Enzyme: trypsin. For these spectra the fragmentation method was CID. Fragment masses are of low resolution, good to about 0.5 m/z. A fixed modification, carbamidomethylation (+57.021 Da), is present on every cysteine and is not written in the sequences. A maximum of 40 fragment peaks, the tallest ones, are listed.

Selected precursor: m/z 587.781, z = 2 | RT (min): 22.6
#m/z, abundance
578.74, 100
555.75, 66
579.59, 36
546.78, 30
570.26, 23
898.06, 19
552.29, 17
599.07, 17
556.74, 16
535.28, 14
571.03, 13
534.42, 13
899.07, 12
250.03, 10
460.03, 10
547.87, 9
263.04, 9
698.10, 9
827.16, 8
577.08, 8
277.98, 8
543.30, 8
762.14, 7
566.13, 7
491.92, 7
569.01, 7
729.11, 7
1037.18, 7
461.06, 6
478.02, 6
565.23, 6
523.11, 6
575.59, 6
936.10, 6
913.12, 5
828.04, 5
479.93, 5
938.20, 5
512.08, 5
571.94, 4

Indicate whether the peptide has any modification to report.
Yes, the peptide bears oxidation on M5.

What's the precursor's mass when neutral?
With 1.00728 as the proton mass, (m/z − 1.00728) × 2 = 1173.547 Da.

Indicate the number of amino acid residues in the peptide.
10 residues in total.

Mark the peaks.
- 460.03: y4 or y8-H2O++
- 578.74: p-H2O++

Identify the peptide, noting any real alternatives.
HTDVM(ox)DAITR
Probability: 98%
Other possibilities: none close

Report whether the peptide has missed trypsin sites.
The peptide contains none.